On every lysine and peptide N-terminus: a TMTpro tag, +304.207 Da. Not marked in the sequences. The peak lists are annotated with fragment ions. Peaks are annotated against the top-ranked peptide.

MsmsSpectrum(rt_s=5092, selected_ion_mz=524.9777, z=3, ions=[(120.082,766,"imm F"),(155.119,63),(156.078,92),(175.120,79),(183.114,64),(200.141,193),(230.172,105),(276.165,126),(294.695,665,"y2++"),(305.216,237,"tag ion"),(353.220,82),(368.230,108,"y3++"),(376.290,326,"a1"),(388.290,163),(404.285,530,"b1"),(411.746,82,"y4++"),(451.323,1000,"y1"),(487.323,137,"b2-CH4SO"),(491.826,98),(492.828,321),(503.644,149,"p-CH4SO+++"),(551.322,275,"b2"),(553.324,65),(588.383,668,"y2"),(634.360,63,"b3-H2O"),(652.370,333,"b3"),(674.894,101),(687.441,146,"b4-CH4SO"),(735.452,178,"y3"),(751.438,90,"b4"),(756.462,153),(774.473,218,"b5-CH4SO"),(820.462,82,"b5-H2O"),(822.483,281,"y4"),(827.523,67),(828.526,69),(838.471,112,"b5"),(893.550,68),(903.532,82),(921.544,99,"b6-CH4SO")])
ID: VM[+15.9949]TVSFHK, probability 0.99
Formula: C59[13C]14H119N13[15N]4O18S
Error: +7.7 ppm
Share of listed intensity explained: 77%
Residues whose order the peaks leave open: none

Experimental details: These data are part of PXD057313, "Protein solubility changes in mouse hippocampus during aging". The origin of the sample is Mus musculus. Recorded for this sample: run type: fraction series; material: hippocampus; fraction: 11. Protein digestion was performed with trypsin. For these measurements the instrument was Orbitrap Exploris 480 and fragmentation was done by HCD.